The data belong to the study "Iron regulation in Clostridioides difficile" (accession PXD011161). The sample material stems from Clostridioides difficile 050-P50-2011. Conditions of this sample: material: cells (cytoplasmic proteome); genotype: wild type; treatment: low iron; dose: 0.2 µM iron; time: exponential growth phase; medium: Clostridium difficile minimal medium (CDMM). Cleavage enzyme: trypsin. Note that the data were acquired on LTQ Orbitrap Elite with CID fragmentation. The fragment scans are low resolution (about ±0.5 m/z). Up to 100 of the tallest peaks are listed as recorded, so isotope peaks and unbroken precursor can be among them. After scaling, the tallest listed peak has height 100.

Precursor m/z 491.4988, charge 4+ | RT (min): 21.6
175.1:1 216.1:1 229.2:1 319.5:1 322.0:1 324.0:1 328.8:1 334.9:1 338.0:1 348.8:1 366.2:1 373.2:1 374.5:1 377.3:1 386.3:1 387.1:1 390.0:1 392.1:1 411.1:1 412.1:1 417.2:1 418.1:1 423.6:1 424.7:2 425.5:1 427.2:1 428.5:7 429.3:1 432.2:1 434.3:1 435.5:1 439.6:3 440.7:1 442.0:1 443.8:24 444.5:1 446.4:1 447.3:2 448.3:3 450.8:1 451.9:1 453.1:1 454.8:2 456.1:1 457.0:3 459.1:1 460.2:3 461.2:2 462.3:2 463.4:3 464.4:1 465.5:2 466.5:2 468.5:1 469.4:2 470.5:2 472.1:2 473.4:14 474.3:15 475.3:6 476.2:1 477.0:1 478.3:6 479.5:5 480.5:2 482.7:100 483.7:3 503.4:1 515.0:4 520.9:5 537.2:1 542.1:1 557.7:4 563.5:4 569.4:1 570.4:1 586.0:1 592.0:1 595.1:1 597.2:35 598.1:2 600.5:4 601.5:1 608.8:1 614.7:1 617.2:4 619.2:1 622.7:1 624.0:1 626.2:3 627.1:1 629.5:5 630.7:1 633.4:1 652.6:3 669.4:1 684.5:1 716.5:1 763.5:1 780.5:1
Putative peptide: SSTQQQANNKLTEEEKK, very strong
Mods: none; Formula: C79H135N25O33; Intensity explained: 11%; Bonds covered: 2 of 16; Stretches of unproven order: T3-Q6, A7-K17
Matched peaks:
- y15+++, 597.2
- y11++, 652.6